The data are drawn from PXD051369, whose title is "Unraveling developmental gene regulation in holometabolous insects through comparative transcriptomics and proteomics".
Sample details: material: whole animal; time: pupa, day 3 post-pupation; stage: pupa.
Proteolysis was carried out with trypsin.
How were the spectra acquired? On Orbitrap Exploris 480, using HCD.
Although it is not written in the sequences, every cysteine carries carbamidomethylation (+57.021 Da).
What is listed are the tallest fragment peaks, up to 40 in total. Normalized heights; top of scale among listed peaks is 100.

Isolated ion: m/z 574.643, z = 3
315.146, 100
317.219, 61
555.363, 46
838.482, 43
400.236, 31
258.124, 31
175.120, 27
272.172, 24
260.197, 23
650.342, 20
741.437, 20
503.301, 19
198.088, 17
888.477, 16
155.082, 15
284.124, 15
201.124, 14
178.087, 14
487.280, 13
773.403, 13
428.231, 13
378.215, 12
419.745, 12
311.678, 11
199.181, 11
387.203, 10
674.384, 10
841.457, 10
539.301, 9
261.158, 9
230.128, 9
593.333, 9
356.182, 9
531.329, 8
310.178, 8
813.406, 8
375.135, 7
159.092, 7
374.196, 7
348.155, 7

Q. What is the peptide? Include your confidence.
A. HVHLYYAPGEPAVLR, 99%

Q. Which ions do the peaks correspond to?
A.
| m/z | ion |
|---|---|
| 175.120 | y1 |
| 555.363 | y5 |
| 838.482 | y8 |
| 419.745 | y8^2+ |
| 374.196 | b3 |
| 487.280 | b4 |
| 650.342 | b5 |
| 813.406 | b6 |
| 356.182 | b3-H2O |
| 284.124 | int(PGE) |

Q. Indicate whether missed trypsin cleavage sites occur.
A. No, none.

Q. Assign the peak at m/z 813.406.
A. What appears at m/z 813.406 is b6, namely the first 6 residues (HVHLYY), charge 1+.

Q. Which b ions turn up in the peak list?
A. b3, b4, b5 and b6.